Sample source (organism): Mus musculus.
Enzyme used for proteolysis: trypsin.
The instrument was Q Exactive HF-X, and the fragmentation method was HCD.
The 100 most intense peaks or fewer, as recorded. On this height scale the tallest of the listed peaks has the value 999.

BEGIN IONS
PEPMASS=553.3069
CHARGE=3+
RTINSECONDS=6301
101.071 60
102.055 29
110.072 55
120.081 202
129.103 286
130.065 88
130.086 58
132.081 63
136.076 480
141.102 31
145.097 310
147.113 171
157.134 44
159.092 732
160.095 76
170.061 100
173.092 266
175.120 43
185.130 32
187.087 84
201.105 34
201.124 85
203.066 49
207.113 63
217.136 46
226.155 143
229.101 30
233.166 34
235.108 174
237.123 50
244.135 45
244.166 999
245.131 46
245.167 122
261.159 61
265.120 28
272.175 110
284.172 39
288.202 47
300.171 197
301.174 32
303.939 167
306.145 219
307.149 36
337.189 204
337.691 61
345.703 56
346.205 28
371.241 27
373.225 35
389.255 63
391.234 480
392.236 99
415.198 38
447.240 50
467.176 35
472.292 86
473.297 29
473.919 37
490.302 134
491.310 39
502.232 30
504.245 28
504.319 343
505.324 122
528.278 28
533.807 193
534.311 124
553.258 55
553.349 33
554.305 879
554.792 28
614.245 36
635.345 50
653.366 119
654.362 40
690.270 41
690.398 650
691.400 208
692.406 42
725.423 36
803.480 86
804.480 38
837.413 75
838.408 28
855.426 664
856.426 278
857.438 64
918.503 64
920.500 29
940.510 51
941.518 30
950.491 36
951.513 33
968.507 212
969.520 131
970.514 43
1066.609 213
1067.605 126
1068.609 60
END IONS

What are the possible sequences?
1) KLFTYSDIWLFPK | near certain, 99%

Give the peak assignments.
120.081 -> F immonium, 129.103 -> y_1-H2O, 130.086 -> y_1-NH3, 136.076 -> Y immonium, 147.113 -> y_1, 159.092 -> W immonium, 160.095 -> W immonium+i, 203.066 -> internal SD, 217.136 -> internal FP-CO, 226.155 -> y_2-H2O, 233.166 -> internal LF-CO, 237.123 -> internal TY-CO, 244.166 -> y_2, 245.131 -> internal FP, 245.167 -> y_2+i, 261.159 -> internal LF, 265.120 -> internal TY, 272.175 -> internal IW-CO, 300.171 -> internal IW, 301.174 -> internal IW+i, 337.189 -> y_5-NH3^2, 337.691 -> y_5-NH3^2+i, 345.703 -> y_5^2, 346.205 -> y_5^2+i, 371.241 -> b_3-H2O, 373.225 -> y_3-H2O, 389.255 -> b_3, 391.234 -> y_3, 392.236 -> y_3+i, 415.198 -> internal DIW, 447.240 -> internal WLF, 467.176 -> internal TYSD, 472.292 -> b_4-H2O, 473.297 -> b_4-H2O+i, 490.302 -> b_4, 491.310 -> b_4+i, 502.232 -> internal SDIW, 504.319 -> y_4, 505.324 -> y_4+i, 653.366 -> b_5, 690.398 -> y_5, 691.400 -> y_5+i, 692.406 -> y_5+2i, 803.480 -> y_6, 804.480 -> y_6+i, 837.413 -> b_7-H2O, 855.426 -> b_7, 856.426 -> b_7+i, 918.503 -> y_7, 940.510 -> a_8, 941.518 -> a_8+i, 950.491 -> b_8-H2O, 968.507 -> b_8

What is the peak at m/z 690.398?
The identity of the m/z 690.398 peak is y_5: the last 5 residues (WLFPK), charge 1+.

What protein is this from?
Beta-1,4 N-acetylgalactosaminyltransferase 2 (B4galnt2, Q09199), residues 68 to 80.

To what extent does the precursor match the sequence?
The computed m/z is 553.3045; the error is therefore +4.4 ppm.